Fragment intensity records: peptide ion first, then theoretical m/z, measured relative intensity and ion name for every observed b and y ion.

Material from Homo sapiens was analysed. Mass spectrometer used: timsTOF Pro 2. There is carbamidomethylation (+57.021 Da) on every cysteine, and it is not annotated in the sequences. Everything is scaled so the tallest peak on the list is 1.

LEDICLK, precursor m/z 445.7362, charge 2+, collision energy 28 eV
```
260.1969:0.477 y2
358.1609:0.497 b3
420.2275:0.421 y3
533.3116:1.000 y4
631.2756:0.559 b5
648.3385:0.447 y5
744.3597:0.297 b6
777.3811:0.403 y6
```

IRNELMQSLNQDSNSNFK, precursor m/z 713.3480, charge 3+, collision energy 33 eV
```
379.2049:1.000 b6²⁺
513.2780:0.647 b4
543.2922:0.846 b9²⁺
600.3137:0.590 b10²⁺
626.3621:0.313 b5
664.3430:0.577 b11²⁺
696.3311:0.463 y6
757.4025:0.167 b6
811.3581:0.771 y7
939.4166:0.418 y8
1053.4596:0.529 y9
1085.5771:0.225 b9
```

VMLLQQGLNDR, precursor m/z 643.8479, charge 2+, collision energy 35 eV
```
231.1162:0.501 b2
344.2002:0.562 b3
404.1888:0.436 y3
457.2843:0.441 b4
517.2729:0.358 y4
574.2944:0.799 y5
585.3429:0.335 b5
702.3529:0.776 y6
713.4015:0.269 b6
830.4115:1.000 y7
943.4955:0.805 y8
1056.5796:0.264 y9
```

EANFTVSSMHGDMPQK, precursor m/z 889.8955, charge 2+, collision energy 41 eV
```
275.1714:0.870 y2
315.1299:0.870 b3
372.2242:0.633 y3
462.1983:0.746 b4
503.2646:0.486 y4
563.2460:1.000 b5
618.2916:0.441 y5
662.3144:0.339 b6
675.3130:0.949 y6
812.3719:0.565 y7
943.4124:0.796 y8
1030.4445:0.571 y9
1104.4779:0.412 b10
1117.4764:0.638 y10
1216.5449:0.181 y11
1317.5925:0.435 y12
```

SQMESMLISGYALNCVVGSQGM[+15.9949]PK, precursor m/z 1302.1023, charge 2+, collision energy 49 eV
```
448.2224:0.631 y4
476.1810:0.674 b4
576.2810:0.471 y5
663.3130:1.000 y6
694.2535:0.909 b6
720.3345:0.743 y7
807.3375:0.599 b7
819.4029:0.732 y8
920.4216:0.808 b8
1007.4536:0.428 b9
1078.5020:0.326 y10
```

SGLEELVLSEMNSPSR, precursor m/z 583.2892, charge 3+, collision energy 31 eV
```
560.2768:0.515 y10²⁺
560.2787:0.495 y5
629.3141:0.710 b6
691.3192:0.375 y6
728.3825:1.000 b7
907.3938:0.695 y8
1119.5463:0.320 y10
```

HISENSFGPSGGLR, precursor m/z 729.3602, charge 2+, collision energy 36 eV
```
251.1503:0.121 b2
338.1823:1.000 b3
489.2780:0.472 y5
643.3522:0.641 y7
668.2998:0.537 b6
790.4206:0.351 y8
815.3682:0.303 b7
872.3897:0.559 b8
877.4526:0.316 y9
969.4424:0.329 b9
991.4955:0.485 y10
1056.4745:0.727 b10
1207.5702:0.485 y12
1320.6543:0.403 y13
```

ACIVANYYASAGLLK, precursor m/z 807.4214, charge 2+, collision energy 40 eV
```
232.0750:0.526 b2
260.1969:0.486 y2
345.1591:0.586 b3
444.2275:0.823 b4
501.3395:0.402 y5
515.2646:0.502 b5
588.3715:0.739 y6
629.3076:0.418 b6
659.4086:0.570 y7
792.3709:0.478 b7
822.4720:0.390 y8
955.4342:0.394 b8
985.5353:0.329 y9
1099.5782:1.000 y10
1170.6154:0.583 y11
1269.6837:0.518 y12
1382.7678:0.169 y13
```